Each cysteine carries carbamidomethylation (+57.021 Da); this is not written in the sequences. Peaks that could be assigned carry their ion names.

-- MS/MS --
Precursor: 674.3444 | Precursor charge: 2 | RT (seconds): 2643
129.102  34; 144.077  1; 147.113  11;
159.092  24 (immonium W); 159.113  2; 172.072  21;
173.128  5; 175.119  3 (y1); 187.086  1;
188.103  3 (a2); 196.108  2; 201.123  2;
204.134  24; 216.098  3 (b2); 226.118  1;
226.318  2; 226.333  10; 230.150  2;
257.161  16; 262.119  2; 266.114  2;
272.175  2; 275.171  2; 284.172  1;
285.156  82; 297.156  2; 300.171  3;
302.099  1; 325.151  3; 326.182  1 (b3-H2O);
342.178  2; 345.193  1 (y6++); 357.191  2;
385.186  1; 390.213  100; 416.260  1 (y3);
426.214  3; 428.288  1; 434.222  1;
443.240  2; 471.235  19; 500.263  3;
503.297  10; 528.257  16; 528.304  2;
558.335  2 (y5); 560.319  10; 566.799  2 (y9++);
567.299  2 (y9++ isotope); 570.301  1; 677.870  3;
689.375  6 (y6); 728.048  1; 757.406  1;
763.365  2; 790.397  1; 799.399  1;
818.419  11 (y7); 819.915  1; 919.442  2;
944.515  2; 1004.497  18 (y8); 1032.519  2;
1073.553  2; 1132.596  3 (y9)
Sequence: NTKWEMAAQLR
Match confidence: 99%
Elemental formula: C58H94N18O17S; Calculated monoisotopic mass: 1346.6765 Da; Share of listed intensity explained: 16%; Bond coverage: 7 of 10; Organism: Rattus norvegicus; Neutral mass: 1346.674 Da; Residues the ladder does not order: N1-T2, Q9-L10

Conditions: The sample was obtained from Rattus norvegicus. The study asks how androgen deprivation by orchiectomy changes the visual cortex proteome of male Brown Norway rats. It also tests whether brain-targeted estradiol delivery from DHED prodrug eye drops reverses these changes. The discovery comparison is intact (naive) versus orchiectomized rats, n=5 each; a second set compares orchiectomized rats given DHED or vehicle eye drops for 21 days. The sample: strain: Brown Norway; material: visual cortex; treatment: orchiectomy. Enzymatic digestion was performed using trypsin. Spectra from Orbitrap Exploris 480.